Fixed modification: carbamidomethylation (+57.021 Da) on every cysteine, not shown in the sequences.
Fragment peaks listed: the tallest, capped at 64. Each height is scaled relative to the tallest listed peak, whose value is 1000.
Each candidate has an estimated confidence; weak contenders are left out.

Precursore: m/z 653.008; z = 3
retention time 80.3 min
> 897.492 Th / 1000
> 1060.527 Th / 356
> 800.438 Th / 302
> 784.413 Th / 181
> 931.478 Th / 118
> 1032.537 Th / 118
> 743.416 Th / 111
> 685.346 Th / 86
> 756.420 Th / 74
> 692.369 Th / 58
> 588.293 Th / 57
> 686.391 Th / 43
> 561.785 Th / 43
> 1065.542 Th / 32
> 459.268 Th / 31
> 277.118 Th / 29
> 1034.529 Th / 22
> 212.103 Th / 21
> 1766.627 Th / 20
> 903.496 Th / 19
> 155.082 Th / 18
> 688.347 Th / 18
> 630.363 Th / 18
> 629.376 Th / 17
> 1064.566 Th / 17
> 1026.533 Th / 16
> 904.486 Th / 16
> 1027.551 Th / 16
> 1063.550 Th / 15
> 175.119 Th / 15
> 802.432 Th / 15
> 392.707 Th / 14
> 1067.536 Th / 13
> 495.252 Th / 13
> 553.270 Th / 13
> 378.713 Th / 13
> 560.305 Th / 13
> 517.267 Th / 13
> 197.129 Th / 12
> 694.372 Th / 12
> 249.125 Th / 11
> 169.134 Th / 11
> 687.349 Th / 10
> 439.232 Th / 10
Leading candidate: LRCSAPVFEPGGGGINVAR, probability 0.99
Modifications: only the fixed ones
Monoisotopic mass: 1956.0000 Da
Explained intensity: 83%
Cleavages seen: 11 of 18
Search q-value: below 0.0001
Precursor neutral mass: 1956.002 Da
Peak labels: y10 (897.492) | b9 (1060.527) | y9 (800.438) | b7 (784.413) | b8 (931.478) | y8 (743.416) | b6 (685.346) | a7 (756.420) | b5 (588.293) | y7 (686.391) | y4 (459.268) | int. FE (277.118) | int. PGG (212.103) | int. PG (155.082) | y6 (629.376) | y11 (1026.533) | y1 (175.119) | b7^2 (392.707) | int. PV (197.129) | int. FE-CO (249.125) | int. PV-CO (169.134) | int. PGGGGI (439.232)

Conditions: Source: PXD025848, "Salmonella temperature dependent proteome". Taxonomy: Salmonella enterica subsp. enterica serovar Typhimurium str. 14028S. Sample conditions: strain: 14028s (NCTC 12023); genotype: wild type; material: whole cell lysate; treatment: growth temperature 20 °C; medium: LB medium. Proteolysis: trypsin. What were the spectra measured on? Q Exactive.